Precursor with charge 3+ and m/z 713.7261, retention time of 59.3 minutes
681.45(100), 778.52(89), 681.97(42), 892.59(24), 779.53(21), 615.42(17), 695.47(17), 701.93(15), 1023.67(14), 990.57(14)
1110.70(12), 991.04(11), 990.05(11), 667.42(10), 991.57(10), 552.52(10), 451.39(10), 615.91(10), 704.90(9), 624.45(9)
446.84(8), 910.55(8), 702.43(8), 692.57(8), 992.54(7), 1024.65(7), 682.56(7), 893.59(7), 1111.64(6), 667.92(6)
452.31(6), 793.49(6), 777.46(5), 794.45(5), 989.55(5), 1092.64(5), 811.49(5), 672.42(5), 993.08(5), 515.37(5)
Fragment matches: {"451.39": "y1", "552.52": "y2", "681.45": "y3", "778.52": "y4", "892.59": "y5", "446.84": "y5++", "515.37": "y6++", "811.49": "b5", "910.55": "b6", "1023.67": "b7", "1110.70": "b8", "624.45": "b9++", "793.49": "b5-H2O", "1092.64": "b8-H2O", "672.42": "b10-H2O++", "615.42": "y8++ or b9-H2O++", "779.53": "y4 iso1", "1024.65": "b7 iso1", "1111.64": "b8 iso1"}
Candidates, best first:
1. (+304.21)-GNYATVISHNPETK(+304.21) (secure, 99%)
PTMs: a TMTpro tag on the N-terminus and a TMTpro tag on K14
Precursor mass error: -2.4 ppm
Matched intensity: 62%
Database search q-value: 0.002
Source protein: Large ribosomal subunit protein uL2 (RPL8, P62917)
Precursor neutral mass: 2138.156 Da
Peptide ends: one end was not made by the enzyme
Order not fixed by the main ion series: G1-T5

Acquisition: Sample species: Homo sapiens. Sample conditions: material: cultured cells; extract: OOPS interface (RNA-bound proteins); mixed conditions: mesothelioma patient-derived cell lines 7T, 8T, 13T and healthy primary control cells. enzyme=trypsin. For these measurements the instrument was Orbitrap Fusion Lumos and fragmentation was done by CID. Expect fragment mass errors of up to 0.5 m/z.